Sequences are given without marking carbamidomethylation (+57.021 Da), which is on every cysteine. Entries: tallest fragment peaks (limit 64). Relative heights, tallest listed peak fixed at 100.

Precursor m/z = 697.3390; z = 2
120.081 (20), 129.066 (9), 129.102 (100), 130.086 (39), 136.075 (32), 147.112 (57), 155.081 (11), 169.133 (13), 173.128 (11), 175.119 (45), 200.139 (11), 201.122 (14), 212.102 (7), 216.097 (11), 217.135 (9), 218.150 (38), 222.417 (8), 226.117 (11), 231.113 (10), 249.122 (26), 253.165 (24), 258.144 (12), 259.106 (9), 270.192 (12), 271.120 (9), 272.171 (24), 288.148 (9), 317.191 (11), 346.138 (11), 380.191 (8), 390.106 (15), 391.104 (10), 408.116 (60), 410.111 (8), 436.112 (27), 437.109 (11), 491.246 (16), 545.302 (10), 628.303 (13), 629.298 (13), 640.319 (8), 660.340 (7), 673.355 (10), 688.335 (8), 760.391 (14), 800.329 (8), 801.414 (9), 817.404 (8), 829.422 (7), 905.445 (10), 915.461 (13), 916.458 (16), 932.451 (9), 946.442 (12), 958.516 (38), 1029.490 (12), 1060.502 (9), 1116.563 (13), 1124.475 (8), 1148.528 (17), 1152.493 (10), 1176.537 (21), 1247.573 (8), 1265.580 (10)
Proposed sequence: LRPFMDGETEAK
Confidence in the match: 99%
Other possibilities: none
Mods: none; Theoretical neutral mass: 1392.6708 Da; Mass error: -5.2 ppm; Share of listed intensity explained: 38%; Backbone bonds with an ion: 6 of 11; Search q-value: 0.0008; From protein: Kinesin-like protein KIF22 (Kif22, Q3V300)
What each peak is: imm(F) (120.08); y1-H2O (129.10); y1-NH3 (130.09); y1 (147.11); y2-H2O (200.14); y2-NH3 (201.12); y2 (218.15); b2-NH3 (253.17); b2 (270.19); prec-H2O++ (688.34); b6 (760.39); b7 (817.40); b8 (946.44); b9-H2O (1029.49); y10 (1124.48); b10 (1176.54); b11 (1247.57)

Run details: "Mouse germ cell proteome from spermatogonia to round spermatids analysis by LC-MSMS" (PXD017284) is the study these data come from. Derived from Mus musculus. Sample conditions: material: male germ cells; fraction: fraction 1. Enzyme used for proteolysis: trypsin. Peptides were fragmented with HCD and the spectra were recorded on Q Exactive HF.